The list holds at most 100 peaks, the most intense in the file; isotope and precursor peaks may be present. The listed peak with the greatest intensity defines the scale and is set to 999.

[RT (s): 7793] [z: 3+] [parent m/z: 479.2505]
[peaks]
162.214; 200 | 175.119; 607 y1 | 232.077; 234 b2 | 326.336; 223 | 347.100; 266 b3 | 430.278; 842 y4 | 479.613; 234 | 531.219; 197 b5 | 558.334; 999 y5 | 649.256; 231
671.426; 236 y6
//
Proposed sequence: AC[Carbamidomethyl]DIAAYIQALAR, confident, 99%
Modified residues: carbamidomethylation on C2 | Elemental formula: C62H102N18O19S | Calculated monoisotopic mass: 1434.7289 Da | Explained intensity: 79% | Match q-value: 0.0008 | From protein: Putative glutamate--cysteine ligase 2 (Rmet_3485, Q1LHL9) | Protein positions: 250-262 | Precursor neutral mass: 1434.730 Da | Stretches of unproven order: A1-C2, I4-A5, A6-Y7, A10-A12

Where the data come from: The sample comes from Cupriavidus metallidurans CH34. Sample conditions: medium: Tris-buffered mineral salt medium with sodium gluconate. Proteolysis was carried out with trypsin. MS instrument: Orbitrap Exploris 480 | fragmentation: HCD.